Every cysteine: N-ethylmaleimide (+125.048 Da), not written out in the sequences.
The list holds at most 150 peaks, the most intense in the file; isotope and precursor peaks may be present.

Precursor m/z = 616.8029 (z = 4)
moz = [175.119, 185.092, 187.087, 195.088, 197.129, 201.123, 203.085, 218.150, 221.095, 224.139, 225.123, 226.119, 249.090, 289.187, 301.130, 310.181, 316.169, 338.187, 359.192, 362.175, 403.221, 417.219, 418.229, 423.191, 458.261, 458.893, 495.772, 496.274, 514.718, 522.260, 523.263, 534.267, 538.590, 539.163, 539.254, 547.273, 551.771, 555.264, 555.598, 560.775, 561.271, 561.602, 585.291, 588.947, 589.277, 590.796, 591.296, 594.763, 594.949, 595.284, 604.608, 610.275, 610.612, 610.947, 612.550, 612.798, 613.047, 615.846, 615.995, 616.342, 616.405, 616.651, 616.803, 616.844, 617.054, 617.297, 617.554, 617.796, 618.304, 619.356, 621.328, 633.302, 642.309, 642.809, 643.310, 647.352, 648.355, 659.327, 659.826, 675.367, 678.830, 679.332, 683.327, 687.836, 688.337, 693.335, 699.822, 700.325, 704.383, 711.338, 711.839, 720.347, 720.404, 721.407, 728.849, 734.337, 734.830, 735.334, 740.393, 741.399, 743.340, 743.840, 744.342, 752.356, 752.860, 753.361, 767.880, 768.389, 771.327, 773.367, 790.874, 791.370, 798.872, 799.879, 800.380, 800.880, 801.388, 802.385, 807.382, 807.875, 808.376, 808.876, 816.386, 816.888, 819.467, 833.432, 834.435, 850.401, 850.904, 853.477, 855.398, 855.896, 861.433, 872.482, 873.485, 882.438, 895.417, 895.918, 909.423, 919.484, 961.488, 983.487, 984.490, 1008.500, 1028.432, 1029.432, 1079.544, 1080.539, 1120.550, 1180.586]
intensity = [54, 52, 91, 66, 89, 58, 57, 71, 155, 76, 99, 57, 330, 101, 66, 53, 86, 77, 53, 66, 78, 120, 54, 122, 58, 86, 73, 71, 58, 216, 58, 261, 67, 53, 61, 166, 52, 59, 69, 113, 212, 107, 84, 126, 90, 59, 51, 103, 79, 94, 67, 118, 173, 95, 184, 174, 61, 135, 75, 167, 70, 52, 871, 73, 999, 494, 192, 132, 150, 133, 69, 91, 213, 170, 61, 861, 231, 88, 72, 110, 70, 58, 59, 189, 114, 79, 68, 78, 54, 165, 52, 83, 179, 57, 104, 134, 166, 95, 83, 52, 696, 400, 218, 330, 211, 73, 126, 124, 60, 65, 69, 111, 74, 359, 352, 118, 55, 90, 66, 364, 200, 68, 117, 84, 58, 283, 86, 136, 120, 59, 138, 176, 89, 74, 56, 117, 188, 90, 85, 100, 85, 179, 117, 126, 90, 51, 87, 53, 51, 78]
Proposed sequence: TREFLWQEGHTAFADKEEAAK
Estimated confidence: 99%
Formula: C110H162N30O35; Precursor mass error: +0.2 ppm; Explained intensity: 42%; Backbone bonds with an ion: 16 of 20; Measured neutral mass: 2463.182 Da; Order not shown by the fragments: T1-F4, A14-D15
Labelled peaks: p⁴⁺ M+1 617.054 | p⁴⁺ 616.803 | b5 647.352 | y15-NH3²⁺ 807.875 | y14²⁺ 752.356 | b6 833.432 | b4 534.267 | b5 M+1 648.355 | y14²⁺ M+1 752.860 | y15-NH3²⁺ M+1 808.376 | y13²⁺ 687.836 | b15²⁺ 895.417 | p-NH3⁴⁺ 612.550 | p-NH3⁴⁺ M+1 612.798 | y5 547.273 | a5 619.356 | y9 1008.500 | b6²⁺ 417.219 | y15²⁺ 816.386 | y13²⁺ M+1 688.337 | y6 675.367 | b12²⁺ 728.849 | y3 289.187 | b15²⁺ M+1 895.918 | b13²⁺ 802.385 | y8 861.433 | y12²⁺ 659.327 | y10 1079.544 | y13³⁺ 458.893 | b6 M+1 834.435 | b7 961.488 | y16²⁺ 909.423 | y15²⁺ M+1 816.888 | b11²⁺ 693.335 | y11 1180.586 | y6²⁺ 338.187 | y14²⁺ M+2 753.361 | y12²⁺ M+1 659.826 | y2 218.150 | y13-H2O²⁺ 678.830 | y15-NH3²⁺ M+2 808.876 | y15-H2O²⁺ 807.382 | int GH 195.088 | b20³⁺ 773.367 | p-NH3⁴⁺ M+2 613.047 | y11²⁺ 590.796 | y13-H2O²⁺ M+1 679.332 | y2-NH3 201.123 | y4 418.229 | y10 M+1 1080.539 | y11²⁺ M+1 591.296

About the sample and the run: Species: Drosophila melanogaster. Sample details: strain: S2R+; material: cells; genotype: control knockdown (lacZ dsRNA). Proteins were digested with trypsin. Fragment spectra were generated by HCD and measured on Q Exactive Plus.